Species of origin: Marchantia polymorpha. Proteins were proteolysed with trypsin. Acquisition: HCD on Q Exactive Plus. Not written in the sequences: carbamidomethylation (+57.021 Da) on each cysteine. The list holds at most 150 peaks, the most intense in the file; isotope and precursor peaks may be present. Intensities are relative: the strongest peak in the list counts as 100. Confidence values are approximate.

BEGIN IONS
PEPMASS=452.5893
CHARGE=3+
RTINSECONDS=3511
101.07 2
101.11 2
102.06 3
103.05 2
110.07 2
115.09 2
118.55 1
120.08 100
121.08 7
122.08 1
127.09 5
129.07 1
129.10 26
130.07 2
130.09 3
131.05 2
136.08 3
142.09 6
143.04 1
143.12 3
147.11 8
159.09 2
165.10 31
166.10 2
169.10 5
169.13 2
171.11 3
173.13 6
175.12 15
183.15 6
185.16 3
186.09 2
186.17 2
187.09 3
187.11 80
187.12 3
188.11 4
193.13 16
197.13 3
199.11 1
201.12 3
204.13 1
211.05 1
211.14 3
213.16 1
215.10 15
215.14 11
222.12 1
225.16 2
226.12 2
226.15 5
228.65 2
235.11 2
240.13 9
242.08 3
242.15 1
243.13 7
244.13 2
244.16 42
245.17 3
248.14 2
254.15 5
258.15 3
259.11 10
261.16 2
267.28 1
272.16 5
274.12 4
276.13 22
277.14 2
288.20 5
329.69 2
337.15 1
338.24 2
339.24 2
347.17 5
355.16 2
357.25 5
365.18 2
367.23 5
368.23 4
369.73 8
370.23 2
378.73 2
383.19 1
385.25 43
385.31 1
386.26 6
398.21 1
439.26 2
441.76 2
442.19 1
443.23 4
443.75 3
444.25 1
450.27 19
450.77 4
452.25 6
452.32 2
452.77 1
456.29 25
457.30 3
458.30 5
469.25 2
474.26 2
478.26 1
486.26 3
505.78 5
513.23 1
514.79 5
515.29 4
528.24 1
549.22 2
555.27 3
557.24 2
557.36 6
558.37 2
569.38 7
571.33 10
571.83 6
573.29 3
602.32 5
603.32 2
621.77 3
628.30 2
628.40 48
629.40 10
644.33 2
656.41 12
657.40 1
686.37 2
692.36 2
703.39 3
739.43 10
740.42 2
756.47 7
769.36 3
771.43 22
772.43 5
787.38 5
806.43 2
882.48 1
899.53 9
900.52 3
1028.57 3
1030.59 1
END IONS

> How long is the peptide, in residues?
Residue count: 12.

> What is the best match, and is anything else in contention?
DVIEKDSLAPIR
Estimated confidence: very high

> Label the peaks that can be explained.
[(101.11, "K immonium"), (102.06, "E immonium"), (175.12, "y1"), (187.11, "a2"), (188.11, "a2 isotope"), (193.13, "y3(2+)"), (215.10, "b2"), (228.65, "y4(2+)"), (254.15, "internal SLA-18"), (272.16, "internal SLA"), (288.20, "y2"), (368.23, "y3-17"), (385.25, "y3"), (386.26, "y3 isotope"), (439.26, "y4-17"), (441.76, "y8-17(2+)"), (450.27, "y8(2+)"), (450.77, "y8(2+) isotope"), (456.29, "y4"), (457.30, "y4 isotope"), (486.26, "b9(2+)"), (505.78, "y9-18(2+)"), (514.79, "y9(2+)"), (515.29, "y9(2+) isotope"), (569.38, "y5"), (571.33, "y10(2+)"), (571.83, "y10(2+) isotope"), (656.41, "y6"), (657.40, "y6 isotope"), (771.43, "y7"), (787.38, "b7"), (899.53, "y8"), (900.52, "y8 isotope"), (1028.57, "y9")]